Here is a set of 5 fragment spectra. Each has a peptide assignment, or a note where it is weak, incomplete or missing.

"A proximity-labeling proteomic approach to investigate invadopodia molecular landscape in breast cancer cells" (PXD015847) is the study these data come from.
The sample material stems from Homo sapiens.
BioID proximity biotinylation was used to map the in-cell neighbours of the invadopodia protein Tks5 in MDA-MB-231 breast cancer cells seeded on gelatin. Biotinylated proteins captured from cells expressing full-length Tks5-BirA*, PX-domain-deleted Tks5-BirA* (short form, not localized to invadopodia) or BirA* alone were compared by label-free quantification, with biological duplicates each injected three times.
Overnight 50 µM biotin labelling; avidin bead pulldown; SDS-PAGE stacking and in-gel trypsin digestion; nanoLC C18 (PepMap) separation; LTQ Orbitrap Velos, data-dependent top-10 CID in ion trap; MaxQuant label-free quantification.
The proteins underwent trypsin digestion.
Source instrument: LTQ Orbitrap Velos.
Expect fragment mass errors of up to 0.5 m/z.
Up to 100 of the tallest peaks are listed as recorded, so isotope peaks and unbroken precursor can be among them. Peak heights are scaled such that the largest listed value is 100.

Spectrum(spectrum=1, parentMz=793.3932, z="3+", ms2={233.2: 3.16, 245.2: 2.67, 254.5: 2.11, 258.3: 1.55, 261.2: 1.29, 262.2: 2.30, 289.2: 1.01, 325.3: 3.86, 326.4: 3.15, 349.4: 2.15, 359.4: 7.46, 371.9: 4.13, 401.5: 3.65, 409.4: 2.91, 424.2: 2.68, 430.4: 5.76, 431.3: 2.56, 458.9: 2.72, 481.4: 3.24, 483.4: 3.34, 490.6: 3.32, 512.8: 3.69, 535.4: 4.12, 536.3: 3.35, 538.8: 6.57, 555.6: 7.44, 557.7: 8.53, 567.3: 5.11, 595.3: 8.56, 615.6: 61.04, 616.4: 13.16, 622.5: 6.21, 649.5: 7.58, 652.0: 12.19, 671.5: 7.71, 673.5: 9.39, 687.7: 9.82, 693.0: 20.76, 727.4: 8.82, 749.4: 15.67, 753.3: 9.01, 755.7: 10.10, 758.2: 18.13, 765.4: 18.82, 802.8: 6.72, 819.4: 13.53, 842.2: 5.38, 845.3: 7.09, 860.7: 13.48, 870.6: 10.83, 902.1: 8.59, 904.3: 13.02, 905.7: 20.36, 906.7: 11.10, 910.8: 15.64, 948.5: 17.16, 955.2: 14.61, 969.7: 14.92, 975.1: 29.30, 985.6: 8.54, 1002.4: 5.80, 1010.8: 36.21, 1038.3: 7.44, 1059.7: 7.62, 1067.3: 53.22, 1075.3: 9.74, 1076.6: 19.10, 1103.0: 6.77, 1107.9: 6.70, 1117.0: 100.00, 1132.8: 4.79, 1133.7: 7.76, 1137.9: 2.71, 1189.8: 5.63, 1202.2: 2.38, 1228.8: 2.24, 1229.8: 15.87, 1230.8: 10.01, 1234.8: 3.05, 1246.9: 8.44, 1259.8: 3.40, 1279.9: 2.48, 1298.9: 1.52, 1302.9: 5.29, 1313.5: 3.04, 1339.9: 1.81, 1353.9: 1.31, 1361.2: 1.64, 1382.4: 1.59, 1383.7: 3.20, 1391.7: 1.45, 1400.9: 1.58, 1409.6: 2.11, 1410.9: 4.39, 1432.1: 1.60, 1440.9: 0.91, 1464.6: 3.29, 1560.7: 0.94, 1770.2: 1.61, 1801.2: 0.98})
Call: HVDISEWHKGIQEEMEALVK
Confidence: 90%
Marked peaks:
  1117.0 b19 2+
  1067.3 b18 2+
  1010.8 b17 2+
  975.1 b16 2+
  1076.6 y9
  948.5 y8
  910.8 b15 2+
  819.4 y7
  652.0 b11 2+
  687.7 y12 2+
  673.5 y6-NH3
  595.3 b10 2+ or y10 2+
  359.4 y3
  845.3 b14 2+
  538.8 y9 2+
  430.4 y4
  1302.9 b11
  233.2 b4 2+

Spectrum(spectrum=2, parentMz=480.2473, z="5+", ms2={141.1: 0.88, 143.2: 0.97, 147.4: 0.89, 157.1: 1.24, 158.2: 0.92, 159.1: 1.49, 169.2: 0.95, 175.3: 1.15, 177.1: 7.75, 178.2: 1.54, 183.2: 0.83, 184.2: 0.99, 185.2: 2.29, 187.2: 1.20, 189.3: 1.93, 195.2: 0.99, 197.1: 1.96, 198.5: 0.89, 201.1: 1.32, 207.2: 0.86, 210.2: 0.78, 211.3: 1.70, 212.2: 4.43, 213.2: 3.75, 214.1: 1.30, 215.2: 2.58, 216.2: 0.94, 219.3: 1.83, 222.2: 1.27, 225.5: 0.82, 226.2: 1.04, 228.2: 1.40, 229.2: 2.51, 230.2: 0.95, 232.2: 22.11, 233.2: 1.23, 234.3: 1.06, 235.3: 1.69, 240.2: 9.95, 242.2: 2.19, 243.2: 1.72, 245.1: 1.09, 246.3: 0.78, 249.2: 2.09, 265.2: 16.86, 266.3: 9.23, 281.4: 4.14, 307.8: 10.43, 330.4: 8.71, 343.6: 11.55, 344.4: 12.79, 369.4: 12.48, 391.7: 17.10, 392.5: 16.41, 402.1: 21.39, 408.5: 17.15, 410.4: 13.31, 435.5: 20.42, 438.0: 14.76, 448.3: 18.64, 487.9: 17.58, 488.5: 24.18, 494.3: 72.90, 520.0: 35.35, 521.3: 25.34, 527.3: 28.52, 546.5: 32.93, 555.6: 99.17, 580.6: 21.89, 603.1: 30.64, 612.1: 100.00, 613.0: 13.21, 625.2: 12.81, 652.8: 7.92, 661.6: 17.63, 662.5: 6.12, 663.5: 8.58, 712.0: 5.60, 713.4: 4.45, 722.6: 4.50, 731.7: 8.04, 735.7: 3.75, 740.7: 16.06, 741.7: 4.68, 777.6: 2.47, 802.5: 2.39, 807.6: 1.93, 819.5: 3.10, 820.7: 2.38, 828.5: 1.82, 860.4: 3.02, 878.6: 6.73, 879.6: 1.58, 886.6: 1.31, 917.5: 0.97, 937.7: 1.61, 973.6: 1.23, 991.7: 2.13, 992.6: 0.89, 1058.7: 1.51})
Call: (+57.02)-FKDPNC(+57.02)VGTVLASRPHTLDGR
Confidence: 55%
Next best: FKD(+57.02)PNC(+57.02)VGTVLASRPHTLDGR (10%); FK(+57.02)DPNC(+57.02)VGTVLASRPHTLDGR (10%)
The fragments leave the site open.
Marked peaks, taking the likeliest candidate:
  612.1 y11 2+
  555.6 y10 2+
  494.3 y14 3+
  520.0 y9 2+
  546.5 y10-H2O 2+
  603.1 y11-H2O 2+
  527.3 b4-H2O or y15 3+
  232.2 y2
  580.6 y16 3+
  448.3 b3
  661.6 y12 2+
  408.5 y11 3+
  740.7 y14 2+
  410.4 b6 2+
  330.4 b5 2+
  177.1 a1
  712.0 y13 2+
  281.4 y5 2+
  819.5 b6
  215.2 y2-NH3

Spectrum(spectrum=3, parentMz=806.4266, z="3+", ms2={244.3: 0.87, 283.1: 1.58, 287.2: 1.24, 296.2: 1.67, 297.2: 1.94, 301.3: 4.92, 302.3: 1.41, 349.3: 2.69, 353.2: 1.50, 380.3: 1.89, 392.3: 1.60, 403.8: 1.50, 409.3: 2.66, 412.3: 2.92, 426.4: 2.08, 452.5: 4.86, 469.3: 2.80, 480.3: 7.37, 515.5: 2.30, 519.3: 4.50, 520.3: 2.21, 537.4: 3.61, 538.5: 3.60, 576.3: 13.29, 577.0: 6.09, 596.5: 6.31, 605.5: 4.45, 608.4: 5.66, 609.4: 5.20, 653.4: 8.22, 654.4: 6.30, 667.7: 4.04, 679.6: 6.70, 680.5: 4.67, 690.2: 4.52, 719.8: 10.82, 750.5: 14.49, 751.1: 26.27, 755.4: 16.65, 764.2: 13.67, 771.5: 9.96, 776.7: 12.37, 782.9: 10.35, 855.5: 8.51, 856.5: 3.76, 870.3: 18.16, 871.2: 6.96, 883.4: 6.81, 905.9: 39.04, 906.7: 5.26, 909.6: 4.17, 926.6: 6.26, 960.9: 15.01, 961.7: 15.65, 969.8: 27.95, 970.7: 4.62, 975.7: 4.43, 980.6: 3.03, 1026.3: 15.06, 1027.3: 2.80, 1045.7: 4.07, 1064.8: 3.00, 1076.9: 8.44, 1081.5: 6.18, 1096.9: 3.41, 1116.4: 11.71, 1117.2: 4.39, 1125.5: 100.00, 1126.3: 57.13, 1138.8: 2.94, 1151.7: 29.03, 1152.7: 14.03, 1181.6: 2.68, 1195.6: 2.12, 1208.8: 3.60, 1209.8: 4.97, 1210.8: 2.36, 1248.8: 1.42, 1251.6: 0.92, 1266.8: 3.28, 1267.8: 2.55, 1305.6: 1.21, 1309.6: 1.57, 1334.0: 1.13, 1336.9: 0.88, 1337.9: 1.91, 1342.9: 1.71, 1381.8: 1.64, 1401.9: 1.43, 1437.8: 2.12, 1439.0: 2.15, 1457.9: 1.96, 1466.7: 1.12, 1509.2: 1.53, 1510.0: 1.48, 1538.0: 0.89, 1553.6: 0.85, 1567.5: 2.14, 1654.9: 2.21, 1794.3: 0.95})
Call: APPTLQAETATK(+57.02)PQATSAPSPAPK
Confidence: 65%
Next best: APPTLQAE(+57.02)TATKPQATSAPSPAPK (10%)
The fragments leave the site open.
Marked peaks, taking the likeliest candidate:
  1125.5 y22 2+
  905.9 y18 2+
  1151.7 y12
  969.8 y19 2+
  870.3 y17 2+
  1026.3 y20 2+
  960.9 y19-H2O 2+ or y19-NH3 2+
  750.5 y22 3+
  1152.7 y12 13C
  576.3 y12 2+
  1116.4 y22-H2O 2+
  719.8 y14 2+
  782.9 y23 3+
  855.5 y9
  1076.9 y21 2+
  480.3 b5
  679.6 b7
  596.5 y6
  926.6 y10
  1081.5 b11
  608.4 b6
  856.5 y9 13C
  1266.8 b12
  980.6 b10
  412.3 y4
  349.3 b4-H2O
  1267.8 b12 13C
  1439.0 y14 13C
  1437.8 y14

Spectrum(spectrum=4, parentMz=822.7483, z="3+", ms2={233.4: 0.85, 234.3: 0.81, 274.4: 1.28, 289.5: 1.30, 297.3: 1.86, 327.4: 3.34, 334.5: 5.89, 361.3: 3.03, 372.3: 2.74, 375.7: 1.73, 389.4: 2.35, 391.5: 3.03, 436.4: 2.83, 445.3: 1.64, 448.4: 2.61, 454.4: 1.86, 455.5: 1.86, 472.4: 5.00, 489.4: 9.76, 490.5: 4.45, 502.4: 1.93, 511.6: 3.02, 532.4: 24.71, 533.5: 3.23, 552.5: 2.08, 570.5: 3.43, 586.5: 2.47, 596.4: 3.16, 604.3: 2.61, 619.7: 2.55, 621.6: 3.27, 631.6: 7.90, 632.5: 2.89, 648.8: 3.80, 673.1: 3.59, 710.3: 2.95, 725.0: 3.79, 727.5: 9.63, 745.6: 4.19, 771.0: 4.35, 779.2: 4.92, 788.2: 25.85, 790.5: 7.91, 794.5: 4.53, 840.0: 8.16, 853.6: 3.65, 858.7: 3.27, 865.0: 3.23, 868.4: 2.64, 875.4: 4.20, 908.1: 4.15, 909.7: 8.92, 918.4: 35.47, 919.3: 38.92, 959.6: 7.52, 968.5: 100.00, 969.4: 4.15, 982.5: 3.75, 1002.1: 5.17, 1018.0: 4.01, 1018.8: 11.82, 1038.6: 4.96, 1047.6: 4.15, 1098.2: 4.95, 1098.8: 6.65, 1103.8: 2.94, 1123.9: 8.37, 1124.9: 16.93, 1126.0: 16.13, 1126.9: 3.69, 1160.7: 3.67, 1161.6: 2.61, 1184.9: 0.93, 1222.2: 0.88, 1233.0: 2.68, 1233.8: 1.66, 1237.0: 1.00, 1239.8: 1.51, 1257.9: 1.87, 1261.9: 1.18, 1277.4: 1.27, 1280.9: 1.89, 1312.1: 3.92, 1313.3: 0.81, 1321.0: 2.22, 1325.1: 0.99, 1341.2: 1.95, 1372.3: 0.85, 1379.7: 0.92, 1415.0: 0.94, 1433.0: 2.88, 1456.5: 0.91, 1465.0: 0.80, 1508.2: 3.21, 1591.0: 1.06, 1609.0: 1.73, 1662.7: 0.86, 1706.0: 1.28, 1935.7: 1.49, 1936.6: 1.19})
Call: FDGALNVD(+57.02)LTEFQTNLVPYPR
Confidence: 20%
Next best: (+57.02)-FDGALNVDLTEFQTNLVPYPR (20%)
The fragments leave the site open.
Marked peaks, taking the likeliest candidate:
  918.4 b16 2+
  532.4 y4
  727.5 y6-NH3
  909.7 b16-H2O 2+
  631.6 y5
  959.6 y8
  1038.6 y17 2+
  1098.2 b19 2+
  745.6 b13-H2O 2+
  858.7 y7
  533.5 y4 13C
  1103.8 b10
  632.5 y5 13C
  552.5 b10 2+
  1379.7 b12

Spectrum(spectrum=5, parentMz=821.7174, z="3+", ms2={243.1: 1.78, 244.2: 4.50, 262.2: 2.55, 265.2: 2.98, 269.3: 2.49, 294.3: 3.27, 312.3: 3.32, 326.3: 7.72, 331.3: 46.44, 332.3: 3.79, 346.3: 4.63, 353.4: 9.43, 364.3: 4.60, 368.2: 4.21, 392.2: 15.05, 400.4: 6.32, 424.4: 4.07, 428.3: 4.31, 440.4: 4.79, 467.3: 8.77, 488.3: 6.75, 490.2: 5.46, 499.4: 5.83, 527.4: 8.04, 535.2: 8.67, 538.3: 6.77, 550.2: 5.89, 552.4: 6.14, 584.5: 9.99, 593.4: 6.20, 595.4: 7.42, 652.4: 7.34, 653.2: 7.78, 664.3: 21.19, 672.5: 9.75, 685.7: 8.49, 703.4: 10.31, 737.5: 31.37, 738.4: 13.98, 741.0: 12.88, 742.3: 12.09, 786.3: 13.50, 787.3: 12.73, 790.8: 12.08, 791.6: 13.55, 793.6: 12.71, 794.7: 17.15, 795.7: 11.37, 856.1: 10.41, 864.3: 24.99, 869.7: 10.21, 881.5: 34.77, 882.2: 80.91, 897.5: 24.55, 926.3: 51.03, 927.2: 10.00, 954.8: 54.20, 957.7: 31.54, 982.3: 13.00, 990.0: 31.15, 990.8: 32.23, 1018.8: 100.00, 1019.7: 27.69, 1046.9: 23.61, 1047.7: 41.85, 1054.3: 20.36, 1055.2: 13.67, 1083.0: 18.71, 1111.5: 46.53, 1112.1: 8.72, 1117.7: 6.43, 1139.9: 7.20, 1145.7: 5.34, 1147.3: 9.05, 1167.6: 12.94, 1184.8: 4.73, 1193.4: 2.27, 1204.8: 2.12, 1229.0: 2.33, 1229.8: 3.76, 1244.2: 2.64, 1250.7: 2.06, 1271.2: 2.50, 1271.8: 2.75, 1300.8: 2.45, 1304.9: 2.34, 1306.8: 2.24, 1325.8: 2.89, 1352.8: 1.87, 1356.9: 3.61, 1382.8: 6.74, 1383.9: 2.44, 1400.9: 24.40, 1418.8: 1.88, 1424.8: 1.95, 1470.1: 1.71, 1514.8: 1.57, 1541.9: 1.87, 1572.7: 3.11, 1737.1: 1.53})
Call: not identified